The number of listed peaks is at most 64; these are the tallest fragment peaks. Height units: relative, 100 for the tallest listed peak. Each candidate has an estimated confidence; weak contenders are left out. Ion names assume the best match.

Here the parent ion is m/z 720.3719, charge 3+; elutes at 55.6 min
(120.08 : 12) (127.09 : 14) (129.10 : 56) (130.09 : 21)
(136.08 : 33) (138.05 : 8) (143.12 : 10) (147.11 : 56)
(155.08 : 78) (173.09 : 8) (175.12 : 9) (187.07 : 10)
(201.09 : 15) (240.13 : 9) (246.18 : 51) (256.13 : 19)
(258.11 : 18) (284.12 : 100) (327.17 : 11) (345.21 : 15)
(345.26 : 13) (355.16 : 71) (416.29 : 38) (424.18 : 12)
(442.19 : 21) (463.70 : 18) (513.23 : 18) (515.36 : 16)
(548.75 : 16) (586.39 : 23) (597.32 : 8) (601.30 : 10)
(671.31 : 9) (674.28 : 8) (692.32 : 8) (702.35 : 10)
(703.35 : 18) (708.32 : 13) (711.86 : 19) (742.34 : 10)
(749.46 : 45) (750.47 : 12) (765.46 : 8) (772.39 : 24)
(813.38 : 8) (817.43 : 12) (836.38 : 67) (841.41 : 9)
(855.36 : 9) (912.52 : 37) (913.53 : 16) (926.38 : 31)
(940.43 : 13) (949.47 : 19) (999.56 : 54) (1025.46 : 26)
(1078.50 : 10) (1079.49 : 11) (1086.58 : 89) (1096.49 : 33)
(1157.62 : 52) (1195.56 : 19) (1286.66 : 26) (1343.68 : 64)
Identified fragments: b(2)-H2O²⁺ 120.08 | y(1)-H2O 129.10 | y(1)-NH3 130.09 | y(1) 147.11 | b(2)-NH3 240.13 | b(11)-NH3²⁺ 597.32 | y(6) 708.32 | b(7)-NH3 765.46 | y(8)-CH4SO 772.39 | y(8) 836.38 | y(9) 949.47 | y(10) 1078.50
Peptide: QKILDALQGNEIGATM(ox)DPTK
How sure: 90%
Modified residues: oxidation on M16
Monoisotopic mass: 2158.0940 Da
Precursor error: -0.1 ppm
Cleavages seen: 5 of 19
Protein match: Vitellogenin domain-containing protein (apobb.1, A0A8C4GX89)
Residues: 596-615
Precursor neutral mass: 2158.094 Da
Residues whose order the peaks leave open: Q1-N10, G13-A14, T15-T19

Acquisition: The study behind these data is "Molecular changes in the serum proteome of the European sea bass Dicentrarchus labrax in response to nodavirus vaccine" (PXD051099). The specimen is from Dicentrarchus labrax. The peptides come from proteins digested with trypsin. Instrument | Orbitrap Exploris 480.